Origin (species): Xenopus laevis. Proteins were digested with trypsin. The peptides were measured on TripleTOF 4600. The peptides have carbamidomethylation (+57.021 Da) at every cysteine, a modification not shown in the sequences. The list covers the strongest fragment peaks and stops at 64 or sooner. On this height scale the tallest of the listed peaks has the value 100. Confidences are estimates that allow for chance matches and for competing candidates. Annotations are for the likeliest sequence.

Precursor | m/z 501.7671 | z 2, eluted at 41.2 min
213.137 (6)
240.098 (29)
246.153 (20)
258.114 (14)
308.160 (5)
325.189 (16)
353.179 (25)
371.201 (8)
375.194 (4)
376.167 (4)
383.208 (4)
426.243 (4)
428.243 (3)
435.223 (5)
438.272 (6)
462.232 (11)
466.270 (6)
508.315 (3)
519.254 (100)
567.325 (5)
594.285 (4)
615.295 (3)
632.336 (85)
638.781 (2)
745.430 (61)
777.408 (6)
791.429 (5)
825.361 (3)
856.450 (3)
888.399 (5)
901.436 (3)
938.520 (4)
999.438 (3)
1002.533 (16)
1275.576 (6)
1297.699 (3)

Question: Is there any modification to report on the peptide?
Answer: Modifications to report: none.

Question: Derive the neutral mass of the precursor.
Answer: Using (m/z − 1.00728) × 2, the mass is 1001.520 Da.

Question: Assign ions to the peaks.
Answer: 519.25 (y5), 632.34 (y6), 745.43 (y7), 240.10 (b2-18), 353.18 (b3-18), 246.15 (y2), 462.23 (y4), 466.27 (b4-18), 308.16 (y6-17(2+)), 375.19 (y3), 428.24 (y8-18(2+)), 856.45 (y8-17)

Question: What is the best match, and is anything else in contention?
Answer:
1. EQILGSEAR | 99%

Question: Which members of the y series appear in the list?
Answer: y2, y3, y4, y5, y6 and y7.

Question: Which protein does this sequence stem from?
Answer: Mannosyl-oligosaccharide glucosidase (mogs.L, B1WBB6), residues 464 to 472.

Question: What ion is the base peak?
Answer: m/z 519.254 is labelled y5, which refers to the last 5 residues (GSEAR), charge 1+.